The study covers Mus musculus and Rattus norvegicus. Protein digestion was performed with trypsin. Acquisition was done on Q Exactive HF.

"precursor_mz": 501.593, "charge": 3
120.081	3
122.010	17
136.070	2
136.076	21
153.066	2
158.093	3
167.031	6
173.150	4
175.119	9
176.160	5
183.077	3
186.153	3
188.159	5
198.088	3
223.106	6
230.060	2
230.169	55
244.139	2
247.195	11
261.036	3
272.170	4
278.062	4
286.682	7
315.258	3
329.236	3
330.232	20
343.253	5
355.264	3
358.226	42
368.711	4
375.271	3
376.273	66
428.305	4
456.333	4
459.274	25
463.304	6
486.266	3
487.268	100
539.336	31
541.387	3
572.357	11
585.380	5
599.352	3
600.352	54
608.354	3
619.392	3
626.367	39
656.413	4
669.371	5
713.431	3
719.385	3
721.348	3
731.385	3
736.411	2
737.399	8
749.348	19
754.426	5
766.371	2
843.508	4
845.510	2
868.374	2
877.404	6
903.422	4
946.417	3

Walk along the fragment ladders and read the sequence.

From precursor m/z 501.593 and charge 3+, the neutral mass comes to 1501.757 Da.

y ladder from the C-terminus, baseline water + proton = 19.018:
y1 376.273: +357.255 = K(+229.16)
y2 539.336: +163.063 = Y
y3 626.367: +87.031 = S
y4 754.426: +128.059 = Q
y5 903.422: +148.996 = C(+45.99)
From the last y ion to the intact peptide (MH+): 599.34 = a gap (residues unknown)

b ions: N-terminus first, starting mass one proton (1.007):
b1 358.226: +357.219 = Q with the terminal +229.16
b2 487.268: +129.042 = E
b3 600.352: +113.084 = L/I
b4 749.348: +148.996 = C(+45.99)
b5 877.404: +128.056 = Q
Remainder from the last b ion to MH+ minus water: 607.35 = a gap (residues unknown)

Calculated mass 1501.767 Da; matched peptide [TMT6plex]-QEIC[Methylthio]QSYK[TMT6plex]. Telling L from I takes more than these masses.

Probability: 99%
Assigned peaks: b2 = 487.268, y1 = 376.273, intact tag = 230.169, b3 = 600.352, b1 = 358.226, y3 = 626.367, y2 = 539.336, a2 = 459.274, imm Y = 136.076, a1 = 330.232, b4 = 749.348, a3 = 572.357, y4-NH3 = 737.399, b5 = 877.404, y4 = 754.426, C[Methylthio]Q internal = 278.062, y5 = 903.422, y4-H2O++ = 368.711, a4 = 721.348, y3-H2O = 608.354, y4-H2O = 736.411